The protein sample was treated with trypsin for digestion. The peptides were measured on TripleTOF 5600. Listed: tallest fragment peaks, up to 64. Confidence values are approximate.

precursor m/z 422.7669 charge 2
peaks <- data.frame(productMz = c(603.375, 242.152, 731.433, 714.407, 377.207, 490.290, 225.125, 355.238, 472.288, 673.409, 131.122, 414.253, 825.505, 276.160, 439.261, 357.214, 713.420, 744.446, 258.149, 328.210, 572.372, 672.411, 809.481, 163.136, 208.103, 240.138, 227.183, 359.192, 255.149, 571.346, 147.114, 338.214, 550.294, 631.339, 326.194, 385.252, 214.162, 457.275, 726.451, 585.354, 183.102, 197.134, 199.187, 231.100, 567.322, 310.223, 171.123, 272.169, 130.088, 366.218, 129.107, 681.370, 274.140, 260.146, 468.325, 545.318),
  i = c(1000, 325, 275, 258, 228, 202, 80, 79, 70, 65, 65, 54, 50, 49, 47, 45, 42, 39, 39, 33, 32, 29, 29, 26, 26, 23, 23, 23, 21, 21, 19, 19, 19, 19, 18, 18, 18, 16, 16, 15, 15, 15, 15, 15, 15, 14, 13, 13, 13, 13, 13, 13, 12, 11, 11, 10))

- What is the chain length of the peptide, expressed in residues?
  Peptide length = 7 residues.

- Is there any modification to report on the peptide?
  The answer is no.

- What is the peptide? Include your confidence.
    LQLITEK | 99%

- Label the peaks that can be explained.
    603.375 y5
  242.152 b2
  731.433 y6
  714.407 y6-NH3
  377.207 y3
  490.290 y4
  225.125 b2-NH3
  355.238 b3
  472.288 y4-H2O
  414.253 precursor-NH3²⁺
  276.160 y2
  357.214 y6-H2O²⁺
  713.420 y6-H2O
  258.149 y2-H2O
  359.192 y3-H2O
  147.114 y1
  338.214 b3-NH3
  231.100 int TE
  130.088 y1-NH3
  366.218 y6²⁺
  468.325 b4

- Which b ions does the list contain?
  b2, b3 and b4.

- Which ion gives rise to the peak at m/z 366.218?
  m/z 366.218 is identified as y6²⁺, representing the last 6 residues (QLITEK), charge 2+.

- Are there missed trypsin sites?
  No site was missed.